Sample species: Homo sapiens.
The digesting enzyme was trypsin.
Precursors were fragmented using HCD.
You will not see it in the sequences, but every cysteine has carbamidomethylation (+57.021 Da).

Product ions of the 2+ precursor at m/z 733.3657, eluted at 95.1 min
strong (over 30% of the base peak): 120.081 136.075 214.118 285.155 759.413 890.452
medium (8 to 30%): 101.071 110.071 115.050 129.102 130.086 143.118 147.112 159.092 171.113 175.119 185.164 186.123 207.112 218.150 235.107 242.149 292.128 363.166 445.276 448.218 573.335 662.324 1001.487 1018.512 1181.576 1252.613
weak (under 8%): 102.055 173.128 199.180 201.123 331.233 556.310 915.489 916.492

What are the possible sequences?
[Carbamyl]-AVAYQMWQNLAK [0.99]

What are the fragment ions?
101.07 immonium Q, 115.05 b1, 129.10 y1-H2O, 130.09 y1-NH3, 136.08 immonium Y, 143.12 int. VA-CO, 147.11 y1, 159.09 immonium W, 171.11 int. VA, 186.12 a2, 201.12 y2-NH3, 207.11 int. AY-CO, 214.12 b2, 218.15 y2, 235.11 int. AY, 285.16 b3, 292.13 int. YQ, 331.23 y3, 363.17 int. AYQ, 445.28 y4, 448.22 b4, 556.31 y5-NH3, 573.34 y5, 759.41 y6, 890.45 y7, 1001.49 y8-NH3, 1018.51 y8, 1181.58 y9, 1252.61 y10

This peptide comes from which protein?
Marginal zone B- and B1-cell-specific protein (MZB1, Q8WU39), residues 55 to 66.

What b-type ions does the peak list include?
b1, b2, b3 and b4.

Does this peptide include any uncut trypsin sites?
There are none.

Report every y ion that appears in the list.
y1, y2, y3, y4, y5, y6, y7, y8, y9 and y10.